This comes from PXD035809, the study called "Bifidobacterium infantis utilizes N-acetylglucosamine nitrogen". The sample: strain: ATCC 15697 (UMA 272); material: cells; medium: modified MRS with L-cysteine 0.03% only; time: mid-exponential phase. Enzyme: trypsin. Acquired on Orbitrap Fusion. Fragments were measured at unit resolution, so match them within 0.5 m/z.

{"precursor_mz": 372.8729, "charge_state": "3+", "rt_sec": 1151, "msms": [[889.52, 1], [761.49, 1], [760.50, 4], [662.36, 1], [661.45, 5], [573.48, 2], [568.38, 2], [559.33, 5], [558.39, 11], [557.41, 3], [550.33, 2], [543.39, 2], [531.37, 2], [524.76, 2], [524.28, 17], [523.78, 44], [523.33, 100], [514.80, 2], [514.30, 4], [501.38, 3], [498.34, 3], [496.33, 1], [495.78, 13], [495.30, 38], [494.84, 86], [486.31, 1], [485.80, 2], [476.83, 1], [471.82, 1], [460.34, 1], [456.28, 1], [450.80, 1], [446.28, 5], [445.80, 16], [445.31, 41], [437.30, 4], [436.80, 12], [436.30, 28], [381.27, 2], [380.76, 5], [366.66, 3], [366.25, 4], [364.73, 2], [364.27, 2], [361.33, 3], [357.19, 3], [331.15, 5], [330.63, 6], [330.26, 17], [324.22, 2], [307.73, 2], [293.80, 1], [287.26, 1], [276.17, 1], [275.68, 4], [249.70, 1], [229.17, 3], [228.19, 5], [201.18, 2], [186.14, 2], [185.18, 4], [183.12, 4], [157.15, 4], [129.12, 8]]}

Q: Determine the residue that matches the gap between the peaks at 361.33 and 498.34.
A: With a residue mass of 137.06, histidine (H) matches the gap of 137.01.

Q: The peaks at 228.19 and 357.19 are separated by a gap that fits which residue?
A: The match is glutamate (E): gap 129.00, residue mass 129.04.

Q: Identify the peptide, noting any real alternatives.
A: {"AGVEVYHTLK": "almost certain"}

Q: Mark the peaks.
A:
228.19 b3
330.26 y8^3
357.19 b4
361.33 y3
380.76 y6^2
436.30 y7-H2O^2
445.31 y7^2
494.84 y8^2
498.34 y4
523.33 y9^2
661.45 y5
662.36 y5+i
760.50 y6
761.49 y6+i

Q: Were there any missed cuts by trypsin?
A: Count: 0.

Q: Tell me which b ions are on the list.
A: b3 and b4.